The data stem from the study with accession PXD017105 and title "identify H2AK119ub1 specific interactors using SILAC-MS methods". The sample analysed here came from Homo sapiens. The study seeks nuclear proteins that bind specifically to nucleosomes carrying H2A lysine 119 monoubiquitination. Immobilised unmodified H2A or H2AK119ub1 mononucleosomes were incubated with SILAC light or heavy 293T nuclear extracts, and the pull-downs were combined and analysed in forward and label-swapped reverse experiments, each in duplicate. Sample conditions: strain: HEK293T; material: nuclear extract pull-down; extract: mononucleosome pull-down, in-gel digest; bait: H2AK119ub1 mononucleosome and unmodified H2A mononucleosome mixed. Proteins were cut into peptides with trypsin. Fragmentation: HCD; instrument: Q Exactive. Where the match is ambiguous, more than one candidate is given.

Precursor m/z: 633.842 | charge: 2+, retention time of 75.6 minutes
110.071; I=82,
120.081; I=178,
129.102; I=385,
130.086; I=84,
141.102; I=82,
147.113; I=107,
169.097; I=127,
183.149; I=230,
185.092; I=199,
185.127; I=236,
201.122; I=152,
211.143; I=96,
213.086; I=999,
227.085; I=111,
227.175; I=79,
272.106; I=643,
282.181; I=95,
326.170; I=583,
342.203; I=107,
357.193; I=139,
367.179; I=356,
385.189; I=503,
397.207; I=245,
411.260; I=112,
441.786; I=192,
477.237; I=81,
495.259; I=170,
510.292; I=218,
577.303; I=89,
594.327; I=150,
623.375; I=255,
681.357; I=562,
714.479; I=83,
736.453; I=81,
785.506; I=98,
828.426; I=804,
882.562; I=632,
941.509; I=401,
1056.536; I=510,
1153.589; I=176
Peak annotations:
185.127: y1 +R[+10.0083]
495.259: y3 +YF
594.327: y4 +V
681.357: y5 +S
828.426: y6 +F
941.509: y7 +I
1056.536: y8 +D
1153.589: y9 +P
577.303: y9^2
211.143: b2 +LP
326.170: b3 +D
183.149: a2
185.092: PD-CO internal
213.086: PD internal
120.081: F immonium
Top hit: LPDIFSVYFR[+10.0083]
Match confidence: 0.99
Chemical formula: C56[13C]6H89N9[15N]4O15
Protein match: E3 ubiquitin-protein ligase TRIP12 (TRIP12, Q14669)
Order not fixed by the main ion series: Y8-F9